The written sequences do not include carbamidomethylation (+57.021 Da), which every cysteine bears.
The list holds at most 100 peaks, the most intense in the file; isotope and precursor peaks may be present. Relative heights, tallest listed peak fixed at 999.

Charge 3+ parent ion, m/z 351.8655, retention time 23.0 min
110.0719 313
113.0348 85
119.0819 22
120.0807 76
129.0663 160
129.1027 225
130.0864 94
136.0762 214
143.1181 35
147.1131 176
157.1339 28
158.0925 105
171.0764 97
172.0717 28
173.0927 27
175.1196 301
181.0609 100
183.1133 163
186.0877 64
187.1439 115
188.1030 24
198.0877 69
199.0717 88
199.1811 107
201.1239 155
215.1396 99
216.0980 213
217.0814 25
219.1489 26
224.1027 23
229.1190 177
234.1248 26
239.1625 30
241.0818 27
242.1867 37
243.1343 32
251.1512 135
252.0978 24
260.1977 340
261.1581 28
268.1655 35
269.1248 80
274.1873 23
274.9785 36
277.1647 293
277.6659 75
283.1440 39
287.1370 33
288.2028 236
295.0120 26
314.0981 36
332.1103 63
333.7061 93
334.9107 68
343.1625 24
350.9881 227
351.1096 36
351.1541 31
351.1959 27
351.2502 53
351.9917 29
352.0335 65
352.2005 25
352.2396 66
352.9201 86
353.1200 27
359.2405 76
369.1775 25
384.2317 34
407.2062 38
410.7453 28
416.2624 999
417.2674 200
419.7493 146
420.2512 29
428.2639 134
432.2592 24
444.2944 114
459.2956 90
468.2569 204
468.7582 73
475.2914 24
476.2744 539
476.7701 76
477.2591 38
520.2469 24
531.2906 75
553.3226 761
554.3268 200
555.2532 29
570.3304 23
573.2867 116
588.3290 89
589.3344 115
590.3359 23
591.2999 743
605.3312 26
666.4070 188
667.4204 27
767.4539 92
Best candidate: TNATIHGAIR (firm)
Modifications: none
Chemical formula: C44H76N16O14
Theoretical neutral mass: 1052.5727 Da
Error: +1.9 ppm
Bond coverage: 9 of 9
Protein: Epithelial sodium channel subunit delta (SCNN1D, P51172)
Protein's organism: Homo sapiens
Residues the ladder does not order: none
Peak labels: immonium H = 110.0719 | int(GA) = 129.0663 | y1-NH3 = 158.0925 | int(AT) = 173.0927 | y1 = 175.1196 | int(NA) = 186.0877 | int(TI-CO) = 187.1439 | a2 = 188.1030 | b2-H2O = 198.0877 | b2-NH3 = 199.0717 | int(TI) = 215.1396 | b2 = 216.0980 | int(IH) = 251.1512 | b3-H2O = 269.1248 | y5^2 = 277.1647 | y5^2 iso1 = 277.6659 | b3 = 287.1370 | y2 = 288.2028 | y6^2 = 333.7061 | int(TIH) = 352.2005 | y3 = 359.2405 | y7^2 = 384.2317 | y8-H2O^2 = 410.7453 | y4 = 416.2624 | y4 iso1 = 417.2674 | y8^2 = 419.7493 | y8^2 iso1 = 420.2512 | y9-NH3^2 = 468.2569 | y9-NH3^2 iso1 = 468.7582 | y9^2 = 476.7701 | y5 = 553.3226 | y5 iso1 = 554.3268 | y6 = 666.4070 | y7 = 767.4539

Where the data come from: The sample material stems from Homo sapiens. The fragments were produced by HCD.